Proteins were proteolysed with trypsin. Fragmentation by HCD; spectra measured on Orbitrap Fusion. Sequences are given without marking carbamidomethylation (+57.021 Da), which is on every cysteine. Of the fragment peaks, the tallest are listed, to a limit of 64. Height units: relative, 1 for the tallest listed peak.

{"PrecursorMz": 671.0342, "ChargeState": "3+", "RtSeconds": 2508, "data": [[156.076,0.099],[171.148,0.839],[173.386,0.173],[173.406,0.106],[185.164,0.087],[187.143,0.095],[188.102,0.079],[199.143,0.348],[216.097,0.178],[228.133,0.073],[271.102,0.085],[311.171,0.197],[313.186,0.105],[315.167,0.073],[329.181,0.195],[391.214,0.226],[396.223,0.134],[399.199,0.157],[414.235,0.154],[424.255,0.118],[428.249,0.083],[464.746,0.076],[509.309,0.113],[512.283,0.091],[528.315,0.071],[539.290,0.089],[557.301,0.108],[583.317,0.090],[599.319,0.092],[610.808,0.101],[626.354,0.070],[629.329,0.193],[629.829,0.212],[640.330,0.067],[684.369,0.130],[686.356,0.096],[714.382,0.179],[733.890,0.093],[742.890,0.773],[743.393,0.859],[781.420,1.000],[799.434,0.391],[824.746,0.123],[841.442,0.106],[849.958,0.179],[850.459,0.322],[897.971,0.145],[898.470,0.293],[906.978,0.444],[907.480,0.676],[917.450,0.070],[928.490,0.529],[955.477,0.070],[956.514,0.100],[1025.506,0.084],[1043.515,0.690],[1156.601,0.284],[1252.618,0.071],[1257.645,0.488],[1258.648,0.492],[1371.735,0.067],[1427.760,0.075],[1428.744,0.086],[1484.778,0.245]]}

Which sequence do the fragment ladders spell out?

The precursor at m/z 671.0342, charge 3+, has a neutral mass of 2010.081 Da.

y ladder, starting at 19.018 for water plus a proton, read from the C-terminus:
y1 156.076: +137.058 = H
y2 271.102: +115.026 = D
y3 399.199: +128.097 = K
y4 512.283: +113.084 = L/I
y5 583.317: +71.034 = A
y6 684.369: +101.052 = T
y7 781.420: +97.051 = P
y8 928.490: +147.070 = F
y9 1043.515: +115.025 = D
y10 1156.601: +113.086 = L/I
y11 1257.645: +101.044 = T
y13 1427.760: +170.115 = a gap that fits A + V, or G + L/I (order open)
y14 1484.778: +57.018 = G
Subtract the last y ion from the whole peptide (MH+): 526.31 = a gap of unknown composition

Stepping through the b ions from the N-terminus, beginning from a proton (1.007):
b2 199.143: +198.136 = a mass that would fit V + V
b3 313.186: +114.043 = N
b4 414.235: +101.049 = T

From b 414.235, y 1484.778 and the neutral mass: 113.08 = L/I

Partial sequence: <gap 198.136>NTLG<gap 170.115>TLDFPTALKDH. L stands for leucine or isoleucine, which have the same mass.

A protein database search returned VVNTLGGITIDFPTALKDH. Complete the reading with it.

198.136: VV, 198.137 by calculation
170.115: GI, 170.106 by calculation
The peptide's calculated mass is 2010.079 Da.

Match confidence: confident, 99%
Fragment ions:
  156.076 y1
  271.102 y2
  399.199 y3
  512.283 y4
  583.317 y5
  684.369 y6
  781.420 y7
  391.214 y7²⁺
  928.490 y8
  464.746 y8²⁺
  1043.515 y9
  1156.601 y10
  1257.645 y11
  629.329 y11²⁺
  1427.760 y13
  714.382 y13²⁺
  1484.778 y14
  742.890 y14²⁺
  799.434 y15²⁺
  849.958 y16²⁺
  906.978 y17²⁺
  956.514 y18²⁺
  199.143 b2
  313.186 b3
  414.235 b4
  1025.506 y9-H2O
  733.890 y14-H2O²⁺
  841.442 y16-NH3²⁺
  897.971 y17-H2O²⁺
  898.470 y17-NH3²⁺
  396.223 b4-H2O
  509.309 b5-H2O
  171.148 a2
  188.102 int(NT-CO)
  216.097 int(NT)
  228.133 int(LGG)
  311.171 int(NTL-H2O)
  315.167 int(VNT)
  329.181 int(NTL)
  428.249 int(VNTL)
  626.354 int(PTALKD)
  629.829 y11²⁺ 13C
  743.393 y14²⁺ 13C
  850.459 y16²⁺ 13C
  907.480 y17²⁺ 13C
  1258.648 y11 13C